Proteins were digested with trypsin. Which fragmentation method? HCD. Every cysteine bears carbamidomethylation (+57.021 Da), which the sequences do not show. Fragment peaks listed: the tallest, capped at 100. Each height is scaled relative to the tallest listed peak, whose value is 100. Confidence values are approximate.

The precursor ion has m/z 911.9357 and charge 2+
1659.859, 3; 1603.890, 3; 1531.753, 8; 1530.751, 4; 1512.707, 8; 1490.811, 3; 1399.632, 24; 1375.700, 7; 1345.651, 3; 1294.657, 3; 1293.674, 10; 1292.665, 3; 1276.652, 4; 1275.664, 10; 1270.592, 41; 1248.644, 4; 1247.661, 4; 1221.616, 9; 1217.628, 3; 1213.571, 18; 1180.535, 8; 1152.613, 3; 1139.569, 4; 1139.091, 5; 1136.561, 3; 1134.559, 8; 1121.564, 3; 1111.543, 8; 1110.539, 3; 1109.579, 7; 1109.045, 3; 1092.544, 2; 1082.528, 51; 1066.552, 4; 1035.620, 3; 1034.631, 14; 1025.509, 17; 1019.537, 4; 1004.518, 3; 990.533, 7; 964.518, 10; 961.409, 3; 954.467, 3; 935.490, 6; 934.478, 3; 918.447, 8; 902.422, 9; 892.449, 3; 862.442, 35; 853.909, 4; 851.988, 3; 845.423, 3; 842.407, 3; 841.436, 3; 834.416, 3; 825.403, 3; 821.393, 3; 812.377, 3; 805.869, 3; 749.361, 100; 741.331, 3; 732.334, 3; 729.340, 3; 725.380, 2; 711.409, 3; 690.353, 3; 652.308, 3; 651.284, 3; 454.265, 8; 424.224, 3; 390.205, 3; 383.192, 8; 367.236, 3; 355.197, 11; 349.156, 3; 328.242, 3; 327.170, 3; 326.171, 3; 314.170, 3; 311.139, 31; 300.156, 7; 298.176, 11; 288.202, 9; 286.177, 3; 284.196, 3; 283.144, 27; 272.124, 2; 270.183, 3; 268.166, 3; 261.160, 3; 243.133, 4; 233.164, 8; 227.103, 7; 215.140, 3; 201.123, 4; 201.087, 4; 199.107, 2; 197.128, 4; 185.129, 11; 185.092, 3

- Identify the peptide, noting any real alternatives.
  * YFLQ(deam)GMGYIPSASMTR [99%]

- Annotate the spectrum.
  185.092 internal PS, 215.140 internal LQ(deam)-CO, 233.164 internal FL-CO, 243.133 internal LQ(deam), 261.160 internal FL, 283.144 a2, 298.176 internal IPS, 300.156 internal LQ(deam)G, 311.139 b2, 390.205 internal FLQ(deam), 424.224 b3, 652.308 y6, 732.334 y7-NH3, 741.331 b6, 749.361 y7, 821.393 y15-H2O 2+, 845.423 y8-NH3, 862.442 y8, 961.409 b8, 1025.509 y9, 1082.528 y10, 1213.571 y11, 1270.592 y12, 1399.632 y13, 1512.707 y14

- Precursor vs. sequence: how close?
  The deviation from the calculated m/z of 911.9288 is +7.6 ppm.

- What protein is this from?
  Protein NDRG3 (NDRG3, Q9UGV2), residues 308 to 323.